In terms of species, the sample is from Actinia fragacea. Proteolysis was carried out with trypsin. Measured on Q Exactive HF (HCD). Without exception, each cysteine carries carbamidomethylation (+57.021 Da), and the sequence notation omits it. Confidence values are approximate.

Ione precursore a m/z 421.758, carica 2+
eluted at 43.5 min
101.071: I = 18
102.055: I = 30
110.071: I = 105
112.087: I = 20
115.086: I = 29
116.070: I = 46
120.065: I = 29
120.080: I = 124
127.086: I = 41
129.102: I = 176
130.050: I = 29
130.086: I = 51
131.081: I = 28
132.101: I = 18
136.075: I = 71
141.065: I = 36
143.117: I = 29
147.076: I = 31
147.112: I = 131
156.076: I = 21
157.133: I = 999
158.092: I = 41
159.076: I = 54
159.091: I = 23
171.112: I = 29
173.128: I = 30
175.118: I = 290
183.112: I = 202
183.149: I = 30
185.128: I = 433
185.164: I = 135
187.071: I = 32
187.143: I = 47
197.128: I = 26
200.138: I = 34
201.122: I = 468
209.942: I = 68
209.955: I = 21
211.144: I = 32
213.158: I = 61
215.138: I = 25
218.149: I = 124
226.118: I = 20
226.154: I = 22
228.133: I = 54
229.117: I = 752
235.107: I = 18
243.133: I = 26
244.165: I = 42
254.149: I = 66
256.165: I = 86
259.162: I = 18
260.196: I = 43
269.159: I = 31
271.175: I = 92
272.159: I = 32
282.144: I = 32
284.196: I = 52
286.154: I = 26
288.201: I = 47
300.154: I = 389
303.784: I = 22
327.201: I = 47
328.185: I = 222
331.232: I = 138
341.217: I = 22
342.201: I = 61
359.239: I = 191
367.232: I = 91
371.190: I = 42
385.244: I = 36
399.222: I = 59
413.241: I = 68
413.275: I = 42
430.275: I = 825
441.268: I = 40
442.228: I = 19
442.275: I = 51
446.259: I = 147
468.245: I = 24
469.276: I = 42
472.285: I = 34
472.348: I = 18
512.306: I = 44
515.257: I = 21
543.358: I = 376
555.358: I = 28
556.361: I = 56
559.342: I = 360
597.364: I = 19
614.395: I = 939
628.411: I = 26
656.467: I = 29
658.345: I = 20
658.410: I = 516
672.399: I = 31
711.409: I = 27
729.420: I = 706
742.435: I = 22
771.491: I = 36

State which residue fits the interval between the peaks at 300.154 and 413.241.
The spacing comes out at 113.087. That corresponds to leucine or isoleucine (L/I), residue mass 113.084.

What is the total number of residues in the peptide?
Length: 8 residues.

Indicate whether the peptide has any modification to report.
Modifications to report: none.

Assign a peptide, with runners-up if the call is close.
LDALAALR [0.99]

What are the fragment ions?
[(175.118, "y1"), (288.201, "y2"), (359.239, "y3"), (430.275, "y4"), (543.358, "y5"), (614.395, "y6"), (729.420, "y7"), (229.117, "b2"), (300.154, "b3"), (413.241, "b4"), (158.092, "y1-NH3"), (271.175, "y2-NH3"), (597.364, "y6-NH3"), (711.409, "y7-H2O"), (282.144, "b3-H2O"), (201.122, "a2"), (272.159, "a3"), (385.244, "a4"), (157.133, "int AL-CO"), (159.076, "int DA-CO"), (185.128, "int AL"), (187.071, "int DA"), (256.165, "int ALA"), (327.201, "int ALAA"), (371.190, "int DALA"), (112.087, "immonium R-NH3")]

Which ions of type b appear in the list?
b2, b3 and b4.

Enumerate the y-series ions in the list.
y1, y2, y3, y4, y5, y6 and y7.

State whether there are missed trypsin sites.
No.

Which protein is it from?
Zinc finger RNA-binding protein-like (LOC116290562, A0A6P8HAJ9, Actinia tenebrosa), residues 859 to 866.